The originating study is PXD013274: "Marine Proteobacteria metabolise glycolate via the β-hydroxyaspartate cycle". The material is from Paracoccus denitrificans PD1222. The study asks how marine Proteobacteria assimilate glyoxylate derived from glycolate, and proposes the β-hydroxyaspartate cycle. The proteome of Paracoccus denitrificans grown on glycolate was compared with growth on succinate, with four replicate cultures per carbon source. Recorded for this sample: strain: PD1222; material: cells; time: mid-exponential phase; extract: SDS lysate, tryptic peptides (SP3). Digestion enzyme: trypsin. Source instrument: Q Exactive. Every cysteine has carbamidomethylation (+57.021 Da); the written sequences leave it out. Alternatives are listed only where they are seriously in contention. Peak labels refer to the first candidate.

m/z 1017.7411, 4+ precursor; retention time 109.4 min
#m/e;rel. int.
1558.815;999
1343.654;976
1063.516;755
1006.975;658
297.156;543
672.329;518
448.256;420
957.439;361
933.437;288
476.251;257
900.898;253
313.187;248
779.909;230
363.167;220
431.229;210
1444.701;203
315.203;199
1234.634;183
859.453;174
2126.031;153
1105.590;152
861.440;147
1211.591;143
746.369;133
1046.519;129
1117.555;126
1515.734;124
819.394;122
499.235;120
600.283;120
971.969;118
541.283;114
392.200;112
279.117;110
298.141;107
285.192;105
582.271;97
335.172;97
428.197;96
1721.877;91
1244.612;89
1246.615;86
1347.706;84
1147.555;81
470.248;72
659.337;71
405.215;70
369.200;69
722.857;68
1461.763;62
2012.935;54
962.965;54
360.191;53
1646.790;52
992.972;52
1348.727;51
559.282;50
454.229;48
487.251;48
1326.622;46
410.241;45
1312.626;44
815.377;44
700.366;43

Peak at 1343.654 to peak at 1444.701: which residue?
The separation is 101.047, consistent with threonine (T) at residue mass 101.048.

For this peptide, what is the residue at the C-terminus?
Arginine, R.

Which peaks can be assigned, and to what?
y3: 369.200
y4: 470.248
y5: 541.283
y6: 672.329
y7: 819.394
y8: 933.437
y9: 1046.519
y10: 1117.555
y10 2+: 559.282
y12: 1343.654
y13: 1444.701
y13 2+: 722.857
y14: 1515.734
y15: 1646.790
y18 2+: 971.969
b2: 279.117
b3: 392.200
b15 2+: 900.898
b16 2+: 957.439
b17: 2012.935
b17 2+: 1006.975
b18: 2126.031
b18 2+: 1063.516
b20 2+: 1147.555
b21 2+: 1211.591
b23 2+: 1312.626
y12-NH3: 1326.622
y15-NH3 2+: 815.377
y18-H2O 2+: 962.965
int. PAQ: 297.156
int. PEA: 298.141
int. IPAQ: 410.241
int. PAQM: 428.197
int. PAQMA: 499.235
int. PAQMAT: 600.283

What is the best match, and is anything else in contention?
1) MFILVDHEDRENEGDLVIPAQMATPEAINFMATHGR 99%

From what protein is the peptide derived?
3,4-dihydroxy-2-butanone 4-phosphate synthase (ribB, A1B2B1), residues 32 to 67.

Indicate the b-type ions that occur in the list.
b2, b3, b15, b16, b17, b18, b20, b21 and b23.

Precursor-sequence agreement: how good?
By calculation the m/z is 1017.7408, which means an error of +0.3 ppm.

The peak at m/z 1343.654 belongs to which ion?
That's y12 at m/z 1343.654, in other words the last 12 residues (PEAINFMATHGR), charge 1+.